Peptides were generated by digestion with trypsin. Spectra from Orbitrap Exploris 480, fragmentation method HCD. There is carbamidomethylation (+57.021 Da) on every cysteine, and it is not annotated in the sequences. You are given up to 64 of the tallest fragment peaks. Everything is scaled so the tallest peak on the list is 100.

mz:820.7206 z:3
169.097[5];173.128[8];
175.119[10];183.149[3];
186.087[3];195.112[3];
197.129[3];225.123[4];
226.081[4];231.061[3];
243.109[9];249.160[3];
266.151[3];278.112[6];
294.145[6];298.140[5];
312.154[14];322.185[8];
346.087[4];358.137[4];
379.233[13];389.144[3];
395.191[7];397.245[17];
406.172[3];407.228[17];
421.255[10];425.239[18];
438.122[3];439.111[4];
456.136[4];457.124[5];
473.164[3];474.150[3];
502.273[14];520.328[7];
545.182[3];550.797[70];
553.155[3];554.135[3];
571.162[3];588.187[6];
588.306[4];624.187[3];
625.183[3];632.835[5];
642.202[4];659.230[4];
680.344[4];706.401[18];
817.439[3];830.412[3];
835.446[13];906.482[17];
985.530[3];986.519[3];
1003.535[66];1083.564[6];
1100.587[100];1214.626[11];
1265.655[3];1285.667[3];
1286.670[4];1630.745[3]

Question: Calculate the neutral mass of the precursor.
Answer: Taking the proton mass 1.00728 off the m/z and then multiplying by 3 gives 2459.140 Da.

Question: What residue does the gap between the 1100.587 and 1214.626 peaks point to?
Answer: Between the peaks lies a gap of 114.039, matching asparagine (N), for which the residue mass is 114.043.

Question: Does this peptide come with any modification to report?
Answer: Yes, specifically cyclisation to pyroglutamate on the N-terminus.

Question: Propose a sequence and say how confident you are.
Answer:
1. [-17.0265]-QLSLYNQDDDANPPAEWVVFR (confidence 99%)

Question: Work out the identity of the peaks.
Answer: 169.097 = internal-PA, 175.119 = y1, 186.087 = internal-AN, 195.112 = internal-PP, 197.129 = a2, 225.123 = b2, 231.061 = internal-DD, 243.109 = internal-NQ, 266.151 = internal-PPA, 278.112 = internal-YN, 294.145 = b3-H2O, 298.140 = internal-PAE, 312.154 = b3, 322.185 = y2, 346.087 = internal-DDD, 358.137 = internal-NQD, 395.191 = internal-PPAE, 397.245 = a4, 406.172 = internal-YNQ, 407.228 = b4-H2O, 421.255 = y3, 425.239 = b4, 473.164 = internal-NQDD, 474.150 = internal-QDDD, 502.273 = y8(2+), 520.328 = y4, 550.797 = y9(2+), 588.306 = b5, 680.344 = internal-PPAEWV, 706.401 = y5, 817.439 = y6-H2O, 835.446 = y6, 906.482 = y7, 985.530 = y8-H2O, 1003.535 = y8, 1083.564 = y9-NH3, 1100.587 = y9, 1214.626 = y10, 1285.667 = y11, 1286.670 = y11+i, 1630.745 = y14

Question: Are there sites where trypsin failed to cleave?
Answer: Zero.